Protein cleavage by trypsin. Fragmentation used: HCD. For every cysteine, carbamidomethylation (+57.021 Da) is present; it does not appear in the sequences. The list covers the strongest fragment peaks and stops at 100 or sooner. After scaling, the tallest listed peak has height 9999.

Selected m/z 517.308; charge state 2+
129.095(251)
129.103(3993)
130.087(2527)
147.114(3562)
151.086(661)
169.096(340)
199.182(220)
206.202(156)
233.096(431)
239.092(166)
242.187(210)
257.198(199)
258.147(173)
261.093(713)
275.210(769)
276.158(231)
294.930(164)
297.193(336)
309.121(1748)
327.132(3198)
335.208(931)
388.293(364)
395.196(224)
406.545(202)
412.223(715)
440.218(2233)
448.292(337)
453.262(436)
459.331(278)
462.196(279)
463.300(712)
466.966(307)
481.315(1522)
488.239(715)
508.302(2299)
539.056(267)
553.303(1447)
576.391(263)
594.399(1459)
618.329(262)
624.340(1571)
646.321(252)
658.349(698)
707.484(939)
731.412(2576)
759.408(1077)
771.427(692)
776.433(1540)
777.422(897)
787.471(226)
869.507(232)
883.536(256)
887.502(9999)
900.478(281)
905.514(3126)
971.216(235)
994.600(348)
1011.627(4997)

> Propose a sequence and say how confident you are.
KKMEELKK - 90%

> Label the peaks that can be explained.
147.114 y1, 275.210 y2, 388.293 y3, 777.422 y6, 905.514 y7, 453.262 y7²⁺, 257.198 b2, 646.321 b5, 759.408 b6, 887.502 b7, 129.103 y1-H2O, 130.087 y1-NH3, 618.329 a5, 731.412 a6, 508.302 p-H2O²⁺